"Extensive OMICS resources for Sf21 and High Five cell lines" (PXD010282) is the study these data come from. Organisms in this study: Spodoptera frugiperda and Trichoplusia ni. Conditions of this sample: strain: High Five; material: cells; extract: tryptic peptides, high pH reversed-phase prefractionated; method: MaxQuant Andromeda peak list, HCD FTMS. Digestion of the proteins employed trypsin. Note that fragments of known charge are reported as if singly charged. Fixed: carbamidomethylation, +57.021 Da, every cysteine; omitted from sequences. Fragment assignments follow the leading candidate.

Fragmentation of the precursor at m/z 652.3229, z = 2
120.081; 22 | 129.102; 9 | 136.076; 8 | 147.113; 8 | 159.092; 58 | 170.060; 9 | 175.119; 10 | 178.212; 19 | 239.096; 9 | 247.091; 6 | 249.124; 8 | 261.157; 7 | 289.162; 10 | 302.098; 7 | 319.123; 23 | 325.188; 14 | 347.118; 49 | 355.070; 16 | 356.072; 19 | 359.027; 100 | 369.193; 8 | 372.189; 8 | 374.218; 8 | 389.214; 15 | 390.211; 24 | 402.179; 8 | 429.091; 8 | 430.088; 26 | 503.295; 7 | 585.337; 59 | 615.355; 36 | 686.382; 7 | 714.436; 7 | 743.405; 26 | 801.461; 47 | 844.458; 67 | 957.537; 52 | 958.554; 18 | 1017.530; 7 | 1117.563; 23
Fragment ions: 147.113 y1 +K | 261.157 y2 +N | 389.214 y3 +Q | 585.337 y5 +PV | 686.382 y6 +T | 743.405 y7 +G | 844.458 y8 +T | 957.537 y9 +L | 1117.563 y10 +C | 347.118 b2 +WC | 129.102 y1-H2O | 372.189 y3-NH3 | 319.123 a2 | 325.188 int(PVQ) | 159.092 imm. W
Top hit: WCLTGTPVQNK
Confidence: fairly confident
Modifications: only the fixed ones
Monoisotopic mass: 1302.6391 Da
Mass error: -6.0 ppm
Cleavages seen: 9 of 10
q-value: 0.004
Stretches of unproven order: P7-V8